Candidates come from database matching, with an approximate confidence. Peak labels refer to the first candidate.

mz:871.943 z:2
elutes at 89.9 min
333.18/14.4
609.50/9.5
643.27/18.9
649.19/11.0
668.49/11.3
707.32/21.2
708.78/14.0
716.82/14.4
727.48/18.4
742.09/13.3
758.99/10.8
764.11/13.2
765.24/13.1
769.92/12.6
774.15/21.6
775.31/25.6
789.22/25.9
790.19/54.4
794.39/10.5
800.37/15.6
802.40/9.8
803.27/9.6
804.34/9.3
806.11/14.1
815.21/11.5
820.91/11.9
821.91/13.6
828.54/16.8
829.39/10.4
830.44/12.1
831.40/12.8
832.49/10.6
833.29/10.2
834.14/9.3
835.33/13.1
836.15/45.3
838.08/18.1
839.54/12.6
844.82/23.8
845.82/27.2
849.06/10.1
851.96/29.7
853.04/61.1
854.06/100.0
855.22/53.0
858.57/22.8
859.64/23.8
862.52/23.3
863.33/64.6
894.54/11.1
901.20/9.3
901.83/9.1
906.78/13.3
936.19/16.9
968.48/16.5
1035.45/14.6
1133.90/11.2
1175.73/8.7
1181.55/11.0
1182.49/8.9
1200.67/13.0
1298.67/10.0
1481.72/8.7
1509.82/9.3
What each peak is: 775.31 -> y9, 1035.45 -> y11, 1481.72 -> y15, 968.48 -> b8, 1181.55 -> b11, 1509.82 -> b15, 643.27 -> y7-H2O, 333.18 -> y3 or b3, 863.33 -> precursor-H2O++
Candidate: NFAIDFLM[Oxidation]GGVSAAVSK, uncertain or NFALDFLM[Oxidation]GGVSAAVSK, uncertain
Mass alone cannot separate the I and L versions.

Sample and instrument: Proteins were digested with trypsin. Fragment ions were generated by CID. MS2 resolution: low (0.5 m/z tolerance).